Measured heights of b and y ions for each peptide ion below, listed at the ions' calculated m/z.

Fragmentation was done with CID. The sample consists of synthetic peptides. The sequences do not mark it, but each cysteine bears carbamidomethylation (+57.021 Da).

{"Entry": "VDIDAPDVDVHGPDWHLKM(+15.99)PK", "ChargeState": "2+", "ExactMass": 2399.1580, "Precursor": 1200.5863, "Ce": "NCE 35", "data": [[391.201, 3, "y3"], [514.251, 3, "b5"], [519.296, 2, "y4"], [611.304, 2, "b6"], [632.380, 2, "y5"], [726.330, 3, "b7"], [730.877, 7, "y12(2+)"], [769.439, 3, "y6"], [825.399, 5, "b8"], [837.925, 16, "y14(2+)"], [895.438, 3, "y15(2+)"], [940.426, 10, "b9"], [941.442, 7, "b17(2+)"], [943.965, 24, "y16(2+)"], [955.518, 31, "y7"], [979.483, 100, "y17(2+)"], [1005.489, 9, "b18(2+)"], [1036.997, 2, "y18(2+)"], [1039.494, 3, "b10"], [1070.545, 17, "y8"], [1079.007, 5, "b19(2+)"], [1093.539, 55, "y19(2+)"], [1127.533, 3, "b20(2+)"], [1151.052, 3, "y20(2+)"], [1167.598, 7, "y9"], [1176.553, 21, "b11"], [1224.619, 16, "y10"], [1233.575, 7, "b12"], [1361.678, 14, "y11"], [1445.654, 31, "b14"], [1460.747, 24, "y12"], [1575.774, 5, "y13"], [1674.842, 3, "y14"], [1768.792, 2, "b16"], [1881.877, 2, "b17"]]}

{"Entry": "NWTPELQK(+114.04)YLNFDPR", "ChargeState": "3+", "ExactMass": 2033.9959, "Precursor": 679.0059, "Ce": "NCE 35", "data": [[272.172, 98, "y2"], [301.130, 39, "b2"], [387.199, 3, "y3"], [402.177, 19, "b3"], [534.267, 7, "y4"], [556.280, 3, "b8(2+)"], [583.801, 5, "y8(2+)"], [628.273, 5, "b5"], [637.812, 3, "b9(2+)"], [648.310, 28, "y5"], [694.354, 2, "b10(2+)"], [704.373, 4, "y10(2+)"], [741.357, 4, "b6"], [751.375, 6, "b11(2+)"], [761.394, 10, "y6"], [768.894, 3, "y11(2+)"], [817.420, 93, "y12(2+)"], [824.910, 5, "b12(2+)"], [867.944, 100, "y13(2+)"], [882.423, 47, "b13(2+)"], [924.457, 5, "y7"], [960.984, 2, "y14(2+)"], [1111.553, 2, "b8"], [1274.616, 1, "b9"], [1387.700, 2, "b10"]]}

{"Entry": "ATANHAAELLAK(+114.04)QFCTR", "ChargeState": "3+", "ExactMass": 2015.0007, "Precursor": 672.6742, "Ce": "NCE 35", "data": [[244.129, 2, "b3"], [276.167, 24, "y2"], [283.638, 1, "b6(2+)"], [356.166, 2, "y5(2+)"], [358.172, 4, "b4"], [383.678, 9, "b8(2+)"], [436.197, 48, "y3"], [440.220, 13, "b9(2+)"], [477.235, 49, "y6(2+)"], [495.231, 9, "b5"], [496.762, 25, "b10(2+)"], [512.753, 51, "y7(2+)"], [532.280, 9, "b11(2+)"], [566.268, 14, "b6"], [569.295, 33, "y8(2+)"], [583.266, 98, "y4"], [625.837, 14, "y9(2+)"], [637.305, 19, "b7"], [653.349, 52, "b12(2+)"], [690.359, 6, "y10(2+)"], [711.324, 100, "y5"], [717.378, 16, "b13(2+)"], [725.877, 7, "y11(2+)"], [761.396, 9, "y12(2+)"], [766.348, 28, "b8"], [790.913, 14, "b14(2+)"], [829.925, 38, "y13(2+)"], [870.928, 15, "b15(2+)"], [879.432, 60, "b9"], [886.947, 12, "y14(2+)"], [921.452, 16, "b16(2+)"], [922.465, 16, "y15(2+)"], [953.462, 47, "y6"], [972.989, 2, "y16(2+)"], [992.516, 62, "b10"], [1024.499, 32, "y7"], [1063.553, 47, "b11"], [1137.583, 5, "y8"]]}

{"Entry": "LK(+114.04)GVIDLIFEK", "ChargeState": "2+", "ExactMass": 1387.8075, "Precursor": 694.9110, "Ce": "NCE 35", "data": [[276.155, 2, "y2"], [356.229, 15, "b2"], [413.251, 4, "b3"], [423.224, 18, "y3"], [427.261, 2, "b7(2+)"], [483.803, 2, "b8(2+)"], [512.319, 11, "b4"], [536.308, 6, "y4"], [625.403, 8, "b5"], [638.369, 29, "y10(2+)"], [649.392, 16, "y5"], [740.430, 9, "b6"], [764.419, 13, "y6"], [853.514, 6, "b7"], [877.503, 29, "y7"], [966.598, 15, "b8"], [976.571, 8, "y8"], [1033.593, 100, "y9"], [1113.667, 5, "b9"], [1242.709, 4, "b10"]]}

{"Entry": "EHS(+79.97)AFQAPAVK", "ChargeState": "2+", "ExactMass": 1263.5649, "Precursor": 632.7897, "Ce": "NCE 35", "data": [[243.158, 2, "y5(2+)"], [246.181, 5, "y2"], [267.109, 9, "b2"], [317.218, 4, "y3"], [326.610, 1, "b5(2+)"], [380.721, 1, "y7(2+)"], [390.639, 7, "b6(2+)"], [414.271, 100, "y4"], [416.240, 8, "y8(2+)"], [426.158, 3, "b7(2+)"], [434.107, 3, "b3"], [474.684, 3, "b8(2+)"], [485.308, 66, "y5"], [499.739, 5, "y9(2+)"], [505.144, 5, "b4"], [510.203, 5, "b9(2+)"], [559.737, 3, "b10(2+)"], [568.268, 15, "y10(2+)"], [613.367, 47, "y6"], [652.213, 3, "b5"], [760.435, 35, "y7"], [780.271, 9, "b6"], [831.472, 13, "y8"], [851.308, 13, "b7"], [998.471, 25, "y9"], [1019.398, 1, "b9"], [1118.467, 9, "b10"], [1135.530, 2, "y10"]]}

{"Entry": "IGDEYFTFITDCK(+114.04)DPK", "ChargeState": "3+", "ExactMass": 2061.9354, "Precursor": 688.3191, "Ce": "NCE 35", "data": [[244.166, 41, "y2"], [286.140, 4, "b3"], [359.193, 4, "y3"], [381.184, 2, "y5(2+)"], [415.182, 6, "b4"], [438.698, 4, "y6(2+)"], [489.221, 10, "y7(2+)"], [545.763, 6, "y8(2+)"], [578.246, 7, "b5"], [601.330, 4, "y4"], [619.298, 8, "y9(2+)"], [669.822, 27, "y10(2+)"], [725.314, 12, "b6"], [743.356, 34, "y11(2+)"], [761.361, 10, "y5"], [824.887, 35, "y12(2+)"], [826.362, 13, "b7"], [852.882, 3, "b13(2+)"], [876.388, 11, "y6"], [889.409, 9, "y13(2+)"], [910.396, 66, "b14(2+)"], [946.922, 25, "y14(2+)"], [958.922, 2, "b15(2+)"], [973.430, 15, "b8"], [975.433, 100, "y15(2+)"], [977.436, 22, "y7"], [1086.514, 8, "b9"], [1090.520, 4, "y8"], [1187.562, 2, "b10"], [1237.588, 2, "y9"], [1302.589, 3, "b11"], [1338.636, 1, "y10"]]}

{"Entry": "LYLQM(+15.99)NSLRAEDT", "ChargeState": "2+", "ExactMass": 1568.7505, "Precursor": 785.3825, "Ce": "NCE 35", "data": [[277.155, 4, "b2"], [364.135, 2, "y3"], [390.239, 2, "b3"], [435.172, 4, "y4"], [518.297, 3, "b4"], [568.300, 12, "b9(2+)"], [591.273, 20, "y5"], [603.819, 13, "b10(2+)"], [647.309, 22, "y11(2+)"], [665.333, 7, "b5"], [668.340, 72, "b11(2+)"], [704.357, 9, "y6"], [725.853, 100, "b12(2+)"], [728.840, 6, "y12(2+)"], [791.389, 2, "y7"], [866.408, 2, "b7"], [905.432, 5, "y8"], [979.492, 7, "b8"], [1052.468, 10, "y9"], [1135.593, 16, "b9"], [1180.526, 6, "y10"], [1206.630, 7, "b10"], [1293.610, 5, "y11"], [1335.673, 5, "b11"]]}

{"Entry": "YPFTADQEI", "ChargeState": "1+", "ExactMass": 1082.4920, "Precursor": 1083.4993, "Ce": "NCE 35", "data": [[389.203, 2, "y3"], [408.192, 9, "b3"], [504.230, 3, "y4"], [509.239, 15, "b4"], [575.267, 2, "y5"], [580.277, 21, "b5"], [676.315, 16, "y6"], [695.304, 94, "b6"], [823.362, 52, "b7"], [920.436, 19, "y8"], [952.405, 100, "b8"]]}

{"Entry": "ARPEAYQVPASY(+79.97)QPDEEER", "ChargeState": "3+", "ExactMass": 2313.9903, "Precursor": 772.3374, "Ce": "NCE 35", "data": [[304.162, 2, "y2"], [387.667, 2, "y6(2+)"], [408.704, 7, "b7(2+)"], [433.204, 3, "y3"], [451.696, 2, "y7(2+)"], [454.241, 1, "b4"], [458.238, 16, "b8(2+)"], [506.764, 3, "b9(2+)"], [525.278, 3, "b5"], [542.283, 3, "b10(2+)"], [562.247, 8, "y4"], [585.799, 5, "b11(2+)"], [616.727, 12, "y9(2+)"], [677.274, 1, "y5"], [688.341, 5, "b6"], [700.772, 100, "y11(2+)"], [707.314, 9, "b12(2+)"], [750.306, 13, "y12(2+)"], [816.400, 14, "b7"], [877.383, 1, "b15(2+)"], [895.867, 2, "y14(2+)"], [902.385, 8, "y7"], [915.468, 85, "b8"], [941.904, 2, "b16(2+)"], [1006.425, 2, "b17(2+)"], [1044.433, 5, "y17(2+)"], [1070.947, 2, "b18(2+)"], [1083.558, 9, "b10"], [1145.415, 4, "y8"], [1170.590, 2, "b11"], [1232.447, 4, "y9"], [1303.484, 2, "y10"], [1400.537, 16, "y11"], [1413.620, 2, "b12"]]}